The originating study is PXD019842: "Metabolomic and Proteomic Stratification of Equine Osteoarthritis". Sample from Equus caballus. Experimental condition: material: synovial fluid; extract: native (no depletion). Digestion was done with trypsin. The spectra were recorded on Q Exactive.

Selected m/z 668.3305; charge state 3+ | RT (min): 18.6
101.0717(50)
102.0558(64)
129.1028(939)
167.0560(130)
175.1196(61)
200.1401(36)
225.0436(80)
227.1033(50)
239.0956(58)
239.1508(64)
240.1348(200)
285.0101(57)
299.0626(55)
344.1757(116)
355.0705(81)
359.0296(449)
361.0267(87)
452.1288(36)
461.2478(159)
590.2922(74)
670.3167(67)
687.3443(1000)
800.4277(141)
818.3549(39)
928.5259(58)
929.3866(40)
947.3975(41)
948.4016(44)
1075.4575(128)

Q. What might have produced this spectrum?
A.
* KATEDEGSEQKIPEATNR	0.99

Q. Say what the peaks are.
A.
687.3443	y6
461.2478	y4
800.4277	y7
1075.4575	b10
344.1757	y6^2
590.2922	y5
670.3167	y6-NH3
102.0558	imm(E)
175.1196	y1
928.5259	y8
227.1033	internal-PE
101.0717	imm(Q)
948.4016	b9 M+1
947.3975	b9
929.3866	b9-H2O
818.3549	b8
200.1401	b2